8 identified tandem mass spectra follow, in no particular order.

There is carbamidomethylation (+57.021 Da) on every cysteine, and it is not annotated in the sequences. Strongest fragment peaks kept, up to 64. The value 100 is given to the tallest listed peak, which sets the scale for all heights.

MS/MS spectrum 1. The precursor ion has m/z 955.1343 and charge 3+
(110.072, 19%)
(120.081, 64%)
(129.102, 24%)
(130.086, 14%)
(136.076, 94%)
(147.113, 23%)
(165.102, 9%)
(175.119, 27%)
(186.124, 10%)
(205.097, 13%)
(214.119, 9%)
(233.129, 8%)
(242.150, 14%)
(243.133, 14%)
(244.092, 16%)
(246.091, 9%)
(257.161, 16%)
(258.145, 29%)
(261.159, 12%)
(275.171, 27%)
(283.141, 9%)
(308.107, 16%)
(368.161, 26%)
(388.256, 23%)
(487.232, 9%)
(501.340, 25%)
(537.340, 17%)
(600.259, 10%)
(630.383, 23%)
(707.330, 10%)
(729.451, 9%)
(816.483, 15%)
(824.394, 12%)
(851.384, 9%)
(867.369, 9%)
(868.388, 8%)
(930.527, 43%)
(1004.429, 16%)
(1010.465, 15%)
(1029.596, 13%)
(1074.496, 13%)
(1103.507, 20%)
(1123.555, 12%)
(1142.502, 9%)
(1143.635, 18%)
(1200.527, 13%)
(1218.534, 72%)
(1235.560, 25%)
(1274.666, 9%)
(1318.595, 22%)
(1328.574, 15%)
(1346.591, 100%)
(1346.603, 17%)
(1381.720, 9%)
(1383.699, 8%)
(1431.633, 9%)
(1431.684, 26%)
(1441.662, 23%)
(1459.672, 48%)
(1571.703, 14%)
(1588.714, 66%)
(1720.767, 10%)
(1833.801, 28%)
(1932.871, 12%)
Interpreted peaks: 1346.591: b11; 136.076: Imm-Y; 1218.534: b10; 1588.714: b13; 120.081: Imm-F; 1459.672: b12; 930.527: y8; 258.145: y2-17; 1833.801: b15; 275.171: y2; 368.161: b3; 1431.684: a12; 501.340: y4; 129.102: y1-18; 1441.662: b12-18; 630.383: y5; 147.113: y1; 388.256: y3; 1318.595: a11; 1103.507: b9; 110.072: Imm-H; 1143.635: y10; 257.161: y2-18; 244.092: internal-DQ; 1004.429: b8; 1328.574: b11-18; 816.483: y7; 130.086: y1-17; 243.133: internal-LE; 1571.703: b13-17; 242.150: internal-QL; 205.097: b2; 1029.596: y9; 1200.527: b10-18; 1932.871: b16; 186.124: internal-NV-28; 246.091: internal-MN; 729.451: y6; 851.384: b14-18(2+); 214.119: internal-NV; 1274.666: y11
Likeliest peptide: FGYFSQHHVDQLEMNVNSVELLQK with an M+1 precursor
Reliability: 0.99
Mods: none
Theoretical neutral mass: 2861.3807 Da
Bond coverage: 18 of 23

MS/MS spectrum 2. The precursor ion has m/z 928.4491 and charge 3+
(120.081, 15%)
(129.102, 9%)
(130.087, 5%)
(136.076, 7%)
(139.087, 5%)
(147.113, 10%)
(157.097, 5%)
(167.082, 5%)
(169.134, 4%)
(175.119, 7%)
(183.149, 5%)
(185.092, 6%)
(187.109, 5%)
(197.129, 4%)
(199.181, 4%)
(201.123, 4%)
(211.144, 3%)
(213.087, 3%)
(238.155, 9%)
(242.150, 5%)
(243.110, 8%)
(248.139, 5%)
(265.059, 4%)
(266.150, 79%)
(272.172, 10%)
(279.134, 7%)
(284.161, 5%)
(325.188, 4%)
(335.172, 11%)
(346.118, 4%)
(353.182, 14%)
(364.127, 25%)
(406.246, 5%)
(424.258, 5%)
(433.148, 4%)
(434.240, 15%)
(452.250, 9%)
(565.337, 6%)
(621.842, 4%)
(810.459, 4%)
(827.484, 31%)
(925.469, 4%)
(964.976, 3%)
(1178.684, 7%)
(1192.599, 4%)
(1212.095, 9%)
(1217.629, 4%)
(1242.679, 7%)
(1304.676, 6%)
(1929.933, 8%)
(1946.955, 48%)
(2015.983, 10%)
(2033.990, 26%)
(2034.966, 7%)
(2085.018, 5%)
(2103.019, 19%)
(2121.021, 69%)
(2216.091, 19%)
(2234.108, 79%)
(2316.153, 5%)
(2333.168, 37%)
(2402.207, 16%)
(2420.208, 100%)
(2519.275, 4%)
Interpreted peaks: 2420.208: y22; 2234.108: y20; 266.150: b3-98; 2121.021: y19; 1946.955: y17; 2333.168: y21; 827.484: y7; 2033.990: y18; 364.127: b3; 2216.091: y20-18; 2103.019: y19-18; 2402.207: y22-18; 120.081: Imm-F; 353.182: b4-98; 272.172: y2; 2015.983: y18-18; 452.250: b5-98; 175.119: y1; 565.337: b6-98; 185.092: internal-SP; 167.082: b2-98; 157.097: internal-SP-28; 284.161: internal-PVS; 2316.153: y21-17; 187.109: internal-VS; 1217.629: y10; 810.459: y7-17; 201.123: internal-LS; 197.129: internal-PV; 169.134: internal-PV-28; 265.059: b2; 2519.275: y23; 346.118: b3-18; 433.148: b4-18; 964.976: y17-18(2+)
Likeliest peptide: S(ph)PVSVLSSPSSSELEQFDALSQRPR
Reliability: 0.95
Mods: phosphorylation on S1
Theoretical neutral mass: 2782.3175 Da
Precursor mass error: +2.9 ppm
Bond coverage: 11 of 24

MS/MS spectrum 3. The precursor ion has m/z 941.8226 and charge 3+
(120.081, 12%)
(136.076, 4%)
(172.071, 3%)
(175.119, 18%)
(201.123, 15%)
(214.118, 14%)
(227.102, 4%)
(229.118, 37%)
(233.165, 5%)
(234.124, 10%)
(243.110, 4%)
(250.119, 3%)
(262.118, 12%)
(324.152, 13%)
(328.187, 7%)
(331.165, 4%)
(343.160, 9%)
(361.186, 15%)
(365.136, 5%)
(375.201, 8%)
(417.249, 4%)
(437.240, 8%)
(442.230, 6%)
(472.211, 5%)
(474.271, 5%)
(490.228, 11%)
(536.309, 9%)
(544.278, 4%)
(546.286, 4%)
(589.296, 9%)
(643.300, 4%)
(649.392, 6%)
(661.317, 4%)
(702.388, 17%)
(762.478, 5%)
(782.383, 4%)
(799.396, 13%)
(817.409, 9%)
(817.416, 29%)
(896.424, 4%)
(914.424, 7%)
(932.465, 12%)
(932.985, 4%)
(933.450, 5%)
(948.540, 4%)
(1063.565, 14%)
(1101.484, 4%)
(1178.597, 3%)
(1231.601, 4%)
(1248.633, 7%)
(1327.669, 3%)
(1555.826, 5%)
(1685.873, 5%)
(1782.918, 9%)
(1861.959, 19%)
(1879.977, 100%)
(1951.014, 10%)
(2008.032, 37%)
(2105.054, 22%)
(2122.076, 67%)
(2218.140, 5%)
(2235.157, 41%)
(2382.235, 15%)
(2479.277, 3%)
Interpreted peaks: 1879.977: y16; 2122.076: b20; 2235.157: y20; 2008.032: y18; 229.118: b2; 817.416: y6; 2105.054: b20-17; 1861.959: y16-18; 175.119: y1; 702.388: b6; 2382.235: y21; 201.123: a2; 361.186: internal-VNF; 214.118: internal-VN; 799.396: b7-17; 120.081: Imm-F; 262.118: internal-NF; 490.228: internal-EVNF; 1951.014: y17; 234.124: internal-NF-28; 536.309: internal-PPELV; 589.296: b5; 1782.918: y15; 343.160: internal-EVN; 437.240: internal-PPEL; 375.201: internal-NFI; 914.424: y7-18; 1248.633: y22(2+); 328.187: b3; 649.392: internal-PPELVL; 442.230: b4; 2218.140: y20-17; 474.271: internal-VNFI; 1685.873: y14; 1101.484: y9-17; 243.110: internal-NGA; 546.286: y4; 227.102: internal-PE; 417.249: y3; 1231.601: y10; 172.071: internal-NG
Likeliest peptide: VEVNFINGAPPELVLLGEN(deam)DRELER
Reliability: 0.95
Mods: deamidation on N19
Theoretical neutral mass: 2822.4450 Da
Precursor mass error: +0.3 ppm
Bond coverage: 16 of 24

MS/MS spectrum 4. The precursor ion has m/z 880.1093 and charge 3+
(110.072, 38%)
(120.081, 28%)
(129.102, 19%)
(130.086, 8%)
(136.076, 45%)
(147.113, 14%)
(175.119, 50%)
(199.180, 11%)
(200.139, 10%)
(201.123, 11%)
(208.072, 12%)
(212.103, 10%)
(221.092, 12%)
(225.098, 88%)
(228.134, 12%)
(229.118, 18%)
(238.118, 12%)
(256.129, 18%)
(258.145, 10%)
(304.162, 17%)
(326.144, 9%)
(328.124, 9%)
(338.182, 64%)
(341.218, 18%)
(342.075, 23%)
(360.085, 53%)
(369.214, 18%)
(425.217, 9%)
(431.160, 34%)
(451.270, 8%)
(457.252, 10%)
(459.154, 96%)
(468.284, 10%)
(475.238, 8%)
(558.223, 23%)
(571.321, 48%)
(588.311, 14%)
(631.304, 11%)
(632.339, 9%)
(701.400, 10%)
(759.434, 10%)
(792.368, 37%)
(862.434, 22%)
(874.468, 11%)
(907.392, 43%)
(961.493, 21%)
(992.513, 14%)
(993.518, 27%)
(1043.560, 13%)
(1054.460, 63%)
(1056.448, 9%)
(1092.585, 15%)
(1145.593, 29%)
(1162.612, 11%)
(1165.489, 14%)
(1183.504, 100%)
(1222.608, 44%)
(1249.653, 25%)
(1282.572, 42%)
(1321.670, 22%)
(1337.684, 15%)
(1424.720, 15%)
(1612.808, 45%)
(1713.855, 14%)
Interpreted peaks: 225.098: b2; 338.182: b3; 175.119: y1; 1612.808: y15; 1222.608: y11; 110.072: Imm-H; 120.081: Imm-F; 1321.670: y12; 961.493: y9; 341.218: internal-LLN; 256.129: internal-TPG; 1713.855: y16; 238.118: internal-TPG-18; 874.468: y8; 759.434: y7; 451.270: b4
Likeliest peptide: SHLLNIMDTPGHVNFSDEVTAALR with an M+1 precursor
Reliability: 0.90
Mods: none
Theoretical neutral mass: 2636.3017 Da
Bond coverage: 11 of 23

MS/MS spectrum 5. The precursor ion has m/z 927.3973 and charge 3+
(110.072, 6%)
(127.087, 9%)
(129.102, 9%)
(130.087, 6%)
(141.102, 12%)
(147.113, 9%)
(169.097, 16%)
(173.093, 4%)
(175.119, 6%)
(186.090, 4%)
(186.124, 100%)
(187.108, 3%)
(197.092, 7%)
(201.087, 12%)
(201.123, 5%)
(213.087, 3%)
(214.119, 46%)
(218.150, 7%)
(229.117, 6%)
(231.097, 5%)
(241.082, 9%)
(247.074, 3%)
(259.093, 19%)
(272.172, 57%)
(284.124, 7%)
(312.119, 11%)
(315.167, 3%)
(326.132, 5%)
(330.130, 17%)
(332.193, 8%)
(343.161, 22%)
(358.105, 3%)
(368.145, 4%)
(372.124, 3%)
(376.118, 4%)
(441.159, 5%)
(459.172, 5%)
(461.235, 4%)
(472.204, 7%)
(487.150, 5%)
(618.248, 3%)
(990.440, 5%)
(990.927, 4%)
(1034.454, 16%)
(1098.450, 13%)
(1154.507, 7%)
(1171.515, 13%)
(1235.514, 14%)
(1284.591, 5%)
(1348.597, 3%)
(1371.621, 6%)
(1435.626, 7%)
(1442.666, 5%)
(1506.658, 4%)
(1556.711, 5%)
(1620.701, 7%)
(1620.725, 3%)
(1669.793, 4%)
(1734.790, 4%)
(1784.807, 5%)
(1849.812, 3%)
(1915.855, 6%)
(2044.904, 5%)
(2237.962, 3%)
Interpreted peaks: 186.124: a2; 214.119: b2; 343.161: b3; 259.093: internal-EE; 330.130: internal-EEA; 1034.454: y9-64; 1235.514: y10; 1098.450: y9; 1171.515: y10-64; 201.087: internal-EA; 312.119: internal-EEA-18; 129.102: y1-18; 147.113: y1; 241.082: internal-EE-18; 332.193: y3; 218.150: y2; 197.092: b2-17; 1620.701: y14; 472.204: b4; 1435.626: y12; 1371.621: y12-64; 110.072: Imm-H; 1915.855: y17-64; 229.117: internal-VE; 130.087: y1-17; 1556.711: y14-64; 326.132: b3-17; 201.123: y2-17; 2044.904: y18-64; 1442.666: y13-64; 1284.591: y11-64; 231.097: internal-EE-28; 459.172: internal-EEAE; 990.440: y17(2+); 1506.658: y13; 1669.793: y15-64; 173.093: internal-EA-28; 376.118: internal-EMD; 461.235: y4; 315.167: a3; 2237.962: y19; 1348.597: y11; 247.074: internal-MD; 358.105: internal-EMD-18
Likeliest peptide: NVEEAEEMDINASLHGNW(diox)TM(ox)ENAK
Reliability: 0.85
Mods: dioxidation on W18 and oxidation on M20
Theoretical neutral mass: 2779.1701 Da
Precursor mass error: -0.0 ppm
Bond coverage: 15 of 23

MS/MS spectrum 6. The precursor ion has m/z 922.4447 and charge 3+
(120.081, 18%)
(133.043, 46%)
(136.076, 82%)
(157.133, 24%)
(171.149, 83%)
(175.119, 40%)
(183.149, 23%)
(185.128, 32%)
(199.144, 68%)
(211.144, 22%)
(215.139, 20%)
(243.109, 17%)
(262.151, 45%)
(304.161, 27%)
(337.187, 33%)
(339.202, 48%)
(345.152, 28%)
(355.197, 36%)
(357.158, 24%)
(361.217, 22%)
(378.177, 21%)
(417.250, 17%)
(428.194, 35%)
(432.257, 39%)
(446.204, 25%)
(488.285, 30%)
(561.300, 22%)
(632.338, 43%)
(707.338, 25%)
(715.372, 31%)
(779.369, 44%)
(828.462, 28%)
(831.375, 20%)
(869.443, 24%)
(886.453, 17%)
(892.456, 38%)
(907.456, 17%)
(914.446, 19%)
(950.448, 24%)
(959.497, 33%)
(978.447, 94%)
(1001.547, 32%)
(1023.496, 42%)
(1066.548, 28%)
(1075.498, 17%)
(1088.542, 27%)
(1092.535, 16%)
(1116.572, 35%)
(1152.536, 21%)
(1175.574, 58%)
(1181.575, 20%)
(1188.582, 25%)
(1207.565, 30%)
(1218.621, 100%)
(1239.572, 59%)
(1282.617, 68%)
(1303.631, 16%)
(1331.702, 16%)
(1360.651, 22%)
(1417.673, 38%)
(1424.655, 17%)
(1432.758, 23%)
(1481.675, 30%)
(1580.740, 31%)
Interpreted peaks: 978.447: b8; 133.043: Imm-C(cam); 715.372: b12(2+); 1207.565: y11; 707.338: y6; 1188.582: b10; 950.448: a8; 831.375: b7; 914.446: b8-64; 120.081: Imm-F; 907.456: y8; 1075.498: b9; 1092.535: y10
Likeliest peptide: RPSQM(ox)QSFPLQLEN(deam)GQTVECTVAK
Reliability: 0.90
Mods: oxidation on M5 and deamidation on N14
Theoretical neutral mass: 2764.3160 Da
Precursor mass error: -1.4 ppm
Bond coverage: 9 of 23

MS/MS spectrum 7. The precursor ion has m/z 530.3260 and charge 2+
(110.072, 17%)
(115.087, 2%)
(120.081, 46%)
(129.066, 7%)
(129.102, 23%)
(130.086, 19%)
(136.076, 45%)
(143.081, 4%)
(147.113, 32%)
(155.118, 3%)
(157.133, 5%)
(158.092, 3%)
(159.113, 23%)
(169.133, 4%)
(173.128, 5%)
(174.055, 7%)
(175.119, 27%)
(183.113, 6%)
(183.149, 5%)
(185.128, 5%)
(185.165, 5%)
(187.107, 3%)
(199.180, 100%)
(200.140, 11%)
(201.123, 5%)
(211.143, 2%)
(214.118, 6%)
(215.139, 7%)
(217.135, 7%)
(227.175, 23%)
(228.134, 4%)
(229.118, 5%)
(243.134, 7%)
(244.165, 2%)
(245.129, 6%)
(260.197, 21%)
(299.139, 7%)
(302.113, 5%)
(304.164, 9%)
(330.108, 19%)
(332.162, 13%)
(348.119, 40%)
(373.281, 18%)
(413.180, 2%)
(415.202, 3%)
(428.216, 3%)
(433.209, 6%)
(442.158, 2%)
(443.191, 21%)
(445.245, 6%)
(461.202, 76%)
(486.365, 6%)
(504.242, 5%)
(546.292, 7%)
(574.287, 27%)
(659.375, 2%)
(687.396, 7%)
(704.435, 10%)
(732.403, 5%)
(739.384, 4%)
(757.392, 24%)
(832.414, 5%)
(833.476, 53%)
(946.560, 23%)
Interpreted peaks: 199.180: a2; 461.202: internal-LEW(diox); 833.476: y6; 147.113: y1; 574.287: b4; 946.560: y7; 227.175: b2; 129.102: y1-18; 260.197: y2; 443.191: internal-LEW(diox)-18; 130.086: y1-17; 373.281: y3; 704.435: y5; 546.292: a4; 486.365: y4; 445.245: internal-W(diox)IL
Likeliest peptide: LLEW(diox)ILLK
Reliability: 0.90
Mods: dioxidation on W4
Theoretical neutral mass: 1058.6376 Da
Precursor mass error: -0.1 ppm
Bond coverage: 7 of 7

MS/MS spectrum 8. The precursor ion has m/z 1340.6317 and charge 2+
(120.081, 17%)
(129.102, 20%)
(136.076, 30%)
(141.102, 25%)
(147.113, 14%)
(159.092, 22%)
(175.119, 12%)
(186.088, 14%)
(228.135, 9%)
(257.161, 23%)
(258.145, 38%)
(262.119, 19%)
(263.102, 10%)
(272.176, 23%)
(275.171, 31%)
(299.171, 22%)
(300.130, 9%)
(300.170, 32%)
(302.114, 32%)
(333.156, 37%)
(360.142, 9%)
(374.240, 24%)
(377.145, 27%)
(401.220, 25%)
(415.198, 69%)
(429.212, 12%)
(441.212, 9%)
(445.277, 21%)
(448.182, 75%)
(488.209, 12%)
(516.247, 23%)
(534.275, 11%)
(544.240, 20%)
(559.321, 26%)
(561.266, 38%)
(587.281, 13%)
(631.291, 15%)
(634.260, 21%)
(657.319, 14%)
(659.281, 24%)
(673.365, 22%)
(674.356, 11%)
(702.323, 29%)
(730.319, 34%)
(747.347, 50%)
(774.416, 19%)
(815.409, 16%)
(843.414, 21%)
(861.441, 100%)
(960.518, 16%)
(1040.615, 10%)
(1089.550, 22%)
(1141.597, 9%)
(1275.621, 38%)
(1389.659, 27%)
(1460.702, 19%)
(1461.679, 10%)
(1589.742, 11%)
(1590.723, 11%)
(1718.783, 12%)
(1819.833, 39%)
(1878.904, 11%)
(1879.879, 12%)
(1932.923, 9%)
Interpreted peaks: 861.441: y8; 448.182: internal-DFNA; 415.198: b3; 747.347: b6; 1819.833: y17; 258.145: y2-17; 1275.621: y12; 333.156: internal-FNA; 730.319: b6-17; 300.170: b2; 302.114: internal-WD; 275.171: y2; 1389.659: y13; 377.145: internal-DFN; 559.321: y5; 659.281: b5-17; 374.240: y3; 272.176: a2; 257.161: y2-18; 299.171: internal-NAI; 1089.550: y10; 159.092: Imm-W; 673.365: y6; 445.277: y4; 843.414: b7-17; 129.102: y1-18; 774.416: y7; 1460.702: y14; 262.119: internal-FN; 120.081: Imm-F; 960.518: y9; 147.113: y1; 186.088: internal-NA; 1718.783: y16; 1589.742: y15; 1590.723: b14; 263.102: internal-DF; 1461.679: b13; 228.135: internal-VQ; 1932.923: y18; 360.142: internal-TEE; 300.130: internal-NNA
Likeliest peptide: LWDFNAITEEANGEEVSTNNAVQK with an M+1 precursor
Reliability: 0.99
Mods: none
Theoretical neutral mass: 2678.2460 Da
Bond coverage: 20 of 23

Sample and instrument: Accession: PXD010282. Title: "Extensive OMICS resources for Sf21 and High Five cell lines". Species in the dataset: Spodoptera frugiperda and Trichoplusia ni. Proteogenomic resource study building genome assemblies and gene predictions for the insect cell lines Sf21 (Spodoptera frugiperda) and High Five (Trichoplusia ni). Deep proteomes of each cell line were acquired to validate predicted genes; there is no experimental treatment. enzyme=trypsin. Processing: isotope clusters collapsed and converted to charge 1; other peaks left as measured.